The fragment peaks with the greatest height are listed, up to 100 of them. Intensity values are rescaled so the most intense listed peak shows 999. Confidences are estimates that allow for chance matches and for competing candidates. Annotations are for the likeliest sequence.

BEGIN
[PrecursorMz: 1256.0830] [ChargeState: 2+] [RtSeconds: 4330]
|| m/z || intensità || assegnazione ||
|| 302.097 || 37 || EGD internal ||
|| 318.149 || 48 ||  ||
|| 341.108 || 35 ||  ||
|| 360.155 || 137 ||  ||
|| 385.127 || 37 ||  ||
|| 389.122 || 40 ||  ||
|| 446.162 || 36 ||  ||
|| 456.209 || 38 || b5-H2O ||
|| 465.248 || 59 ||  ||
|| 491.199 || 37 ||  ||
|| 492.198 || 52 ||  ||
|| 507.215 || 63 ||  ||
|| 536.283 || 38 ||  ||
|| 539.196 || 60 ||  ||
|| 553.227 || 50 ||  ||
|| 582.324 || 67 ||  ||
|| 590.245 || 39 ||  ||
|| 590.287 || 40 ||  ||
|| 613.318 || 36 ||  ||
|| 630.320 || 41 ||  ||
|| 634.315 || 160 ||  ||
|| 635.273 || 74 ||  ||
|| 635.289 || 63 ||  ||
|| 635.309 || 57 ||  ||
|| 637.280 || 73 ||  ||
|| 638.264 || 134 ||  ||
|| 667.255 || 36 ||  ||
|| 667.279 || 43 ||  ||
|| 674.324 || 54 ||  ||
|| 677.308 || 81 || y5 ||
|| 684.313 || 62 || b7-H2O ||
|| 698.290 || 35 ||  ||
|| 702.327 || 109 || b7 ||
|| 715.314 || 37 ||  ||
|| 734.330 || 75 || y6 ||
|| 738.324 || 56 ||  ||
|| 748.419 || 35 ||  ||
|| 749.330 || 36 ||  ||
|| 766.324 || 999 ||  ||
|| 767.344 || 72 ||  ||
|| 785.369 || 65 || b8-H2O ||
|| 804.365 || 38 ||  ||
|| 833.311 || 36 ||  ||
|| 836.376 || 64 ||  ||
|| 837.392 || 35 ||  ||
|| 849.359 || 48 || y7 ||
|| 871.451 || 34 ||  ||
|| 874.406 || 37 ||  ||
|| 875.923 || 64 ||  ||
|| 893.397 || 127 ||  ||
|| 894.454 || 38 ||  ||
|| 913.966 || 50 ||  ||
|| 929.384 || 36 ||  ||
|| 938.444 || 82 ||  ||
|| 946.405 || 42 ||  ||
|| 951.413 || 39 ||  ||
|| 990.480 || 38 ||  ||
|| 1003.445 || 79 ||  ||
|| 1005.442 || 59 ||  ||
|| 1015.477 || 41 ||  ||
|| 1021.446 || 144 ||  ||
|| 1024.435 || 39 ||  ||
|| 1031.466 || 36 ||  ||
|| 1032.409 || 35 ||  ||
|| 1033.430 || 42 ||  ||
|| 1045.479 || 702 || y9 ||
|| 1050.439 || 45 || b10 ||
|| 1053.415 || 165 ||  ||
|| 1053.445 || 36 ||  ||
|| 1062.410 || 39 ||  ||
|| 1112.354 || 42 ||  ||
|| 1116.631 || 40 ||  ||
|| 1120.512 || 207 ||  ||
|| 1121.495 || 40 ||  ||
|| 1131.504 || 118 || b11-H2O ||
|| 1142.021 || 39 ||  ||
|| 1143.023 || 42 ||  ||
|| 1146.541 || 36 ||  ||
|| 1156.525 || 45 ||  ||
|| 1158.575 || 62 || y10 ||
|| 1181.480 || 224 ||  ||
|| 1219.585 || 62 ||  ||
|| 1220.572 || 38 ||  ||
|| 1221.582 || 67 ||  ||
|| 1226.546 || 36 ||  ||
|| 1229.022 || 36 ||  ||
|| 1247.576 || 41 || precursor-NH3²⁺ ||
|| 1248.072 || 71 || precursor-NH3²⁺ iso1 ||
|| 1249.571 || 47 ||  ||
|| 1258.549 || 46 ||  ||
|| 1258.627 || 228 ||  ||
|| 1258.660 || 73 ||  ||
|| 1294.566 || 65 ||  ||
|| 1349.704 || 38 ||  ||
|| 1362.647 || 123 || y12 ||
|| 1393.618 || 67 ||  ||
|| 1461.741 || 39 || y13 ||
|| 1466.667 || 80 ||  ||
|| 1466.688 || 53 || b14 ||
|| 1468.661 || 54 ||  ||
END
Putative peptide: SLSEGDITC(cam)SVGFIPVDGC(cam)IC(cam)PK
Confidence: good
Calculated monoisotopic mass: 2510.1491 Da | Intensity explained: 23% | Backbone bonds with an ion: 8 of 22 | Source protein: Mucin-5AC (MUC5AC, P98088) | Location: 723-745 | Organism: Homo sapiens
Further peaks fit a co-eluting peptide: VMEMFQPSAVVLQC(cam)GSDSLSGDR, charge 2, m/z 1257.07; its peaks: b4 491.199, y6 634.315, b5 638.264, b6 766.324, y8 836.376, y9 893.397, b9 1021.446, b10 1120.512, y11 1181.480, b11 1219.585, y12 1294.566

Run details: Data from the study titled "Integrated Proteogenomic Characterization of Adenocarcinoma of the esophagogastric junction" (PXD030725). Origin (species): Homo sapiens. Digestion: trypsin. The experiment used autoflex as its mass spectrometer.